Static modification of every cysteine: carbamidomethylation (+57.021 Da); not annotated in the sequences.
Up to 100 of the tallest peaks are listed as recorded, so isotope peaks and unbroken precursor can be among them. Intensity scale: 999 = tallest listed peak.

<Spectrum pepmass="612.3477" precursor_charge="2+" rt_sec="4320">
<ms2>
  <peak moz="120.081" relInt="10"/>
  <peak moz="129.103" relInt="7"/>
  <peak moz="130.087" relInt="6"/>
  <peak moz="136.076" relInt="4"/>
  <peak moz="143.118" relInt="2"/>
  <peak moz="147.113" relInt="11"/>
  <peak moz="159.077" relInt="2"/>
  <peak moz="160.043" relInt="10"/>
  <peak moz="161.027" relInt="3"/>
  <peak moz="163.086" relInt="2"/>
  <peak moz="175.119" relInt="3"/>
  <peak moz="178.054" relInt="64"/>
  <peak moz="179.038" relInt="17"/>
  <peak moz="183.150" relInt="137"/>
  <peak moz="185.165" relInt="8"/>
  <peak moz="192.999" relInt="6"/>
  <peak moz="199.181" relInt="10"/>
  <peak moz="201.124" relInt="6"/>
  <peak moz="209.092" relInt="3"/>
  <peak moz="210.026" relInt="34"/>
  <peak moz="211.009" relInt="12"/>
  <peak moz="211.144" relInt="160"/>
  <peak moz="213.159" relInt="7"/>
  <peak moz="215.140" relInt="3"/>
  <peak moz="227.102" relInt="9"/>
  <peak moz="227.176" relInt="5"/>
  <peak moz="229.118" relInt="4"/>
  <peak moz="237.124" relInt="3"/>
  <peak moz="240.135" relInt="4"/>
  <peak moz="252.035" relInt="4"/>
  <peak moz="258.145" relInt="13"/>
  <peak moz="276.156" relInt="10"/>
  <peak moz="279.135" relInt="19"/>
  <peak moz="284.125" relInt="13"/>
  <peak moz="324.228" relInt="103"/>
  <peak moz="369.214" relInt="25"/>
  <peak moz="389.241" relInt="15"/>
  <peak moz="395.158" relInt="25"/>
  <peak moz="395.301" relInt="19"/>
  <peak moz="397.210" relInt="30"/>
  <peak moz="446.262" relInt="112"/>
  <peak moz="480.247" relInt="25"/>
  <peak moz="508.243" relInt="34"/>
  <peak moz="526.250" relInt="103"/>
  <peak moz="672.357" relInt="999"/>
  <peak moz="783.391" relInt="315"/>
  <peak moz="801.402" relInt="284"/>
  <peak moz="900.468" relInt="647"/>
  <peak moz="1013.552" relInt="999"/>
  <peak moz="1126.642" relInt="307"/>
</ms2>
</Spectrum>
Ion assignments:
147.113  y1 +K
276.156  y2 +E
389.241  y3 +L
446.262  y4 +G
672.357  y6 +PE
801.402  y7 +E
900.468  y8 +V
1013.552  y9 +L
1126.642  y10 +L
211.144  b2 +PL
324.228  b3 +L
129.103  y1-H2O
130.087  y1-NH3
258.145  y2-H2O
783.391  y7-H2O
183.150  a2
185.165  int LV-CO
199.181  int LL-CO
201.124  int VE-CO
209.092  int EP-H2O
213.159  int LV
227.102  int EP
227.176  int LL
229.118  int VE
284.125  int PEG
397.210  int PEGL
526.250  int PEGLE
Possible peptides: {"PLLVEPEGLEK": "high, 99%"}
Modifications: none
Calculated monoisotopic mass: 1222.6809 Da
Intensity explained: 93%
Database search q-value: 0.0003
Precursor neutral mass: 1222.681 Da
Stretches of unproven order: P6-E7

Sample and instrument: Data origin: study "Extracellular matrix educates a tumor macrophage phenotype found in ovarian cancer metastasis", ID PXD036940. Organism: Homo sapiens. Decellularized tissue sections; ECM enriched, solubilized in 8 M urea, reduced, alkylated, Lys-C and trypsin digested; label-free nanoUPLC-MS/MS (Orbitrap), Mascot search. Experimental condition: clinical group: ovarian cancer metastasis; extract: ECM enrichment, urea solubilization, trypsin digest. The digest was prepared with trypsin. Acquisition instrument: Q Exactive.